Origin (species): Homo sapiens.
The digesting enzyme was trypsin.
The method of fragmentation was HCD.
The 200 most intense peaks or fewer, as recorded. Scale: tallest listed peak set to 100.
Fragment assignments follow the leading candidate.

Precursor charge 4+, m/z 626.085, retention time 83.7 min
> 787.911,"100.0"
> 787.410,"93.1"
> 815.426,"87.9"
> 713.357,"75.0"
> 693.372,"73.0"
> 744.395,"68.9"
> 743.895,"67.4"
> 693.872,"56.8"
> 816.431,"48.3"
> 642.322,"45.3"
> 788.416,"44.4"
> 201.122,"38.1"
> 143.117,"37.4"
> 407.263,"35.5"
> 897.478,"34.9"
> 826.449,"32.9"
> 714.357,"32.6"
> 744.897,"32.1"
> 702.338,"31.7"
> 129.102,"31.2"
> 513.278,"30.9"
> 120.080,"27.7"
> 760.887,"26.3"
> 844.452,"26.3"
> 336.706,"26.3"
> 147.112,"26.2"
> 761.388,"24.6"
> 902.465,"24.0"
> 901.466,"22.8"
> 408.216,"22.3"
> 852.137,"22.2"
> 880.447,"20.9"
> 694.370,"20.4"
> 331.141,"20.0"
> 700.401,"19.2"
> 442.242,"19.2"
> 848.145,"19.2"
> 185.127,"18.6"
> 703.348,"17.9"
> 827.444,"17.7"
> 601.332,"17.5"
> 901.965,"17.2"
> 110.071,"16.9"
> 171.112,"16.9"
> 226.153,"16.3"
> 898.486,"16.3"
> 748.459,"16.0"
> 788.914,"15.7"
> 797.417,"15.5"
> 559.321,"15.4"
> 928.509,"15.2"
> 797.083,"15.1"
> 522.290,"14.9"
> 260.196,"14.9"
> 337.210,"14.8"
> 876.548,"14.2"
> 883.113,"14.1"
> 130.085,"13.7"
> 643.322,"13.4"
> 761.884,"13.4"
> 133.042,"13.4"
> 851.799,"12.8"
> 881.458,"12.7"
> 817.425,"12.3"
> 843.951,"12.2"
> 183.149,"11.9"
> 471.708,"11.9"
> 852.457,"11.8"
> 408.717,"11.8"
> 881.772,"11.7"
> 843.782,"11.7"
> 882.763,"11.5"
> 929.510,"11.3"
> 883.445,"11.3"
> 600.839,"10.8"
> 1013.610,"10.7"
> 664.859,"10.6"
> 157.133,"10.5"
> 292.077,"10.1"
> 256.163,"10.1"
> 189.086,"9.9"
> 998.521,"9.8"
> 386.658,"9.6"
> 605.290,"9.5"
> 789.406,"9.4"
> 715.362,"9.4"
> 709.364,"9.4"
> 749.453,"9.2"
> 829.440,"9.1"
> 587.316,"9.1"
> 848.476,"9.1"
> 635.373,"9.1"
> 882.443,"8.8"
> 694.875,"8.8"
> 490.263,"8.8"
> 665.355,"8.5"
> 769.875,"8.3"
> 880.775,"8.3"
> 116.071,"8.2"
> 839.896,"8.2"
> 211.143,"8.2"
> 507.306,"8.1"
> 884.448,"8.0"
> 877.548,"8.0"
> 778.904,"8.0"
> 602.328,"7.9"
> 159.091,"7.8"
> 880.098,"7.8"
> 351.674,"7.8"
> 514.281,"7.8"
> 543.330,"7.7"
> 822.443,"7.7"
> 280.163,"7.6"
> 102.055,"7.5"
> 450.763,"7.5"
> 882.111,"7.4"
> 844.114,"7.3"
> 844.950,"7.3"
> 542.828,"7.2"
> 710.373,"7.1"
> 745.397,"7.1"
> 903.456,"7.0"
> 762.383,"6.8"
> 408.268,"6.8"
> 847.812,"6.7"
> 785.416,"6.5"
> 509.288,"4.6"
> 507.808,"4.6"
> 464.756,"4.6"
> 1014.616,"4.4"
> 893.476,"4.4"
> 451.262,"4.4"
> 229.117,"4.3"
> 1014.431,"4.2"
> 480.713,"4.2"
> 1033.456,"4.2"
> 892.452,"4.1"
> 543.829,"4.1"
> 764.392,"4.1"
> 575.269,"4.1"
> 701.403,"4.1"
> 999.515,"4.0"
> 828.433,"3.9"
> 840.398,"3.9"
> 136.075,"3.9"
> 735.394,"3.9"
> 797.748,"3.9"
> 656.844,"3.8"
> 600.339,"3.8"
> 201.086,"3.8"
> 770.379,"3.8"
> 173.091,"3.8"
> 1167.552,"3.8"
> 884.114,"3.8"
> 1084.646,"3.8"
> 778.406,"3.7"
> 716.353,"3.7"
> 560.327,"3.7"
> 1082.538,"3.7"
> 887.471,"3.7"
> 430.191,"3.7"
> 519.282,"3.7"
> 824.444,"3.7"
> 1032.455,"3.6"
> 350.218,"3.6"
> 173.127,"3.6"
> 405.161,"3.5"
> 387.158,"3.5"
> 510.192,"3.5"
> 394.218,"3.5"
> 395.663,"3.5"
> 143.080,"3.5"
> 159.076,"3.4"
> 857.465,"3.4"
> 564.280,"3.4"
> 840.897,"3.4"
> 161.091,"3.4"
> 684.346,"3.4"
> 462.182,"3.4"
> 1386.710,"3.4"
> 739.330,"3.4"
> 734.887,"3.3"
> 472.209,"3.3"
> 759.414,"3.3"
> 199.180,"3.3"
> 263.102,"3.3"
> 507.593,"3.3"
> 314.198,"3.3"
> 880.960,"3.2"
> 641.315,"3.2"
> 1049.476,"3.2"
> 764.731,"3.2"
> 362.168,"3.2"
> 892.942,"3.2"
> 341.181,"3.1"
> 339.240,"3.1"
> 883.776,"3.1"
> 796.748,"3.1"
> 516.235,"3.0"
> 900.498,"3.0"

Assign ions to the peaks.
mz,ion
147.112,y1 +K
260.196,y2 +L
407.263,y3 +F
522.290,y4 +D
635.373,y5 +I
748.459,y6 +L
876.548,y7 +K
1013.610,y8 +H
507.306,y8 2+
1084.646,y9 +A
542.828,y9 2+
600.339,y10 2+ +D
664.859,y11 2+ +E
693.372,y12 2+ +G
743.895,y13 2+ +T
787.410,y14 2+ +S
843.951,y15 2+ +L
901.466,y16 2+ +D
764.392,y20 3+
796.748,y21 3+ +P
211.143,b2 +LP
339.240,b3 +K
601.332,b5 +DF
700.401,b6 +V
815.426,b7 +D
408.216,b7 2+
928.509,b8 +L
464.756,b8 2+
129.102,y1-H2O
130.085,y1-NH3
734.887,y13-H2O 2+
778.406,y14-H2O 2+
778.904,y14-NH3 2+
892.452,y16-H2O 2+
998.521,b9-NH3
183.149,a2
341.181,int(PKD)
362.168,int(DFV)
490.263,int(KDFV)
587.316,int(PKDFV)
702.338,int(PKDFVD)
102.055,imm(E)
110.071,imm(H)
120.080,imm(F)
408.268,y3 13C
408.717,b7 2+ 13C
507.808,y8 2+ 13C
543.330,y9 2+ 13C
543.829,y9 2+ 13C2
665.355,y11 2+ 13C
693.872,y12 2+ 13C
694.370,y12 2+ 13C2
694.875,y12 2+ 13C3
701.403,b6 13C
735.394,y13-H2O 2+ 13C
744.395,y13 2+ 13C
744.897,y13 2+ 13C2
745.397,y13 2+ 13C3
764.731,y20 3+ 13C
787.911,y14 2+ 13C
788.416,y14 2+ 13C2
788.914,y14 2+ 13C3
816.431,b7 13C
877.548,y7 13C
901.965,y16 2+ 13C
902.465,y16 2+ 13C2
929.510,b8 13C
1014.616,y8 13C

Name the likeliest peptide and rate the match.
{"LPKDFVDLSTGEDAHKLIDFLK": "confident, 99%"}